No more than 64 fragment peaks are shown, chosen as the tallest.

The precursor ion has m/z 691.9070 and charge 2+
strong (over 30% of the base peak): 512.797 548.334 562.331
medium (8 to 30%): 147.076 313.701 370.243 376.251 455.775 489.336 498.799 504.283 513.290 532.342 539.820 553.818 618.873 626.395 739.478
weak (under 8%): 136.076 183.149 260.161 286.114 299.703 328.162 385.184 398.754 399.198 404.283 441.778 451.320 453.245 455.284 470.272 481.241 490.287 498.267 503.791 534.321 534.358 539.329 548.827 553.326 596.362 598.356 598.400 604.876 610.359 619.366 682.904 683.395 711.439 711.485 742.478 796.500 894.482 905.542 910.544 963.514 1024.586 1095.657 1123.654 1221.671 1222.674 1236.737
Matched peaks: 147.076 = y1 | 260.161 = y2 | 286.114 = int(GNN) | 328.162 = int(NNV) | 376.251 = b1 | 385.184 = int(GNNV) | 398.754 = b5²⁺ | 399.198 = int(LGNN) | 455.775 = b6²⁺ | 489.336 = b2 | 503.791 = b7-H2O²⁺ | 504.283 = y9²⁺ | 512.797 = b7²⁺ | 553.326 = b8-H2O²⁺ | 553.818 = b8-NH3²⁺ | 562.331 = b8²⁺ | 598.400 = a3 | 610.359 = b9-NH3²⁺ | 618.873 = b9²⁺ | 626.395 = b3 | 682.904 = precursor-H2O²⁺ | 683.395 = precursor-NH3²⁺ | 711.485 = a4 | 739.478 = b4 | 796.500 = b5 | 894.482 = y8 | 910.544 = b6 | 1024.586 = b7 | 1095.657 = a8 | 1123.654 = b8 | 1236.737 = b9
Possible identities: {"(tmtpro)-ALHLGNNVLQ": "99%"}
Formula: C55[13C]7H104N16[15N]2O17
Calculated mass: 1381.8002 Da
Bonds covered: 9 of 9
Measured neutral mass: 1381.799 Da

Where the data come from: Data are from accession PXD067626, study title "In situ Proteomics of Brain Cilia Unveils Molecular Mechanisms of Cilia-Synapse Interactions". The sample was obtained from Mus musculus. Sample details: extract: streptavidin-enriched biotinylated proteins; fraction: fraction 8. Proteins were subjected to digestion with trypsin. Tandem mass spectra were obtained by HCD.